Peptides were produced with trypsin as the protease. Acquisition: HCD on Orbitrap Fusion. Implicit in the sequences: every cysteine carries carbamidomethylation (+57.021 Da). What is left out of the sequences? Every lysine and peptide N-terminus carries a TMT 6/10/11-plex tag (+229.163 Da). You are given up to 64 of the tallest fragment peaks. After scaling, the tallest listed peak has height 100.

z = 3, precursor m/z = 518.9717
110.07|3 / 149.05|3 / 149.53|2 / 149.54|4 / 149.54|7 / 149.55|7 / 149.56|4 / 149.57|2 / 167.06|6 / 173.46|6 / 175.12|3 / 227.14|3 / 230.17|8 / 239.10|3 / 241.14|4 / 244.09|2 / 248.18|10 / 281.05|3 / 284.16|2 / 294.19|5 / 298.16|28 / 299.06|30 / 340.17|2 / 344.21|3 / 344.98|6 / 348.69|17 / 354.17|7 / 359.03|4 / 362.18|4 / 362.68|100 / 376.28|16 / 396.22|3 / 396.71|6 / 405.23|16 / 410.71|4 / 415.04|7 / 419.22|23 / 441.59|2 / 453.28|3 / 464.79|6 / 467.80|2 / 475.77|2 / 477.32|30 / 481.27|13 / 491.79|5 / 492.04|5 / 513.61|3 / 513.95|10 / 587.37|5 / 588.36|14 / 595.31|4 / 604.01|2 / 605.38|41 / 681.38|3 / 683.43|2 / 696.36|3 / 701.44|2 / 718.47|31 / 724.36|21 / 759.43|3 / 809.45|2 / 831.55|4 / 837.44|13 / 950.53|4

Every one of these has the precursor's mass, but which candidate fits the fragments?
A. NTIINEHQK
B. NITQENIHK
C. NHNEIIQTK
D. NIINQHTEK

C.

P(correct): 99%
Peak annotations: 376.28 [y1], 477.32 [y2], 605.38 [y3], 718.47 [y4], 831.55 [y5], 344.21 [b1], 481.27 [b2], 241.14 [b2++], 595.31 [b3], 298.16 [b3++], 724.36 [b4], 362.68 [b4++], 837.44 [b5], 419.22 [b5++], 950.53 [b6], 475.77 [b6++], 587.37 [y3-H2O], 588.36 [y3-NH3], 294.19 [y3-H2O++], 701.44 [y4-NH3], 354.17 [b4-NH3++], 410.71 [b5-NH3++], 453.28 [a2], 696.36 [a4], 809.45 [a5], 244.09 [int(NE)], 110.07 [H immonium], 230.17 [cleaved tag]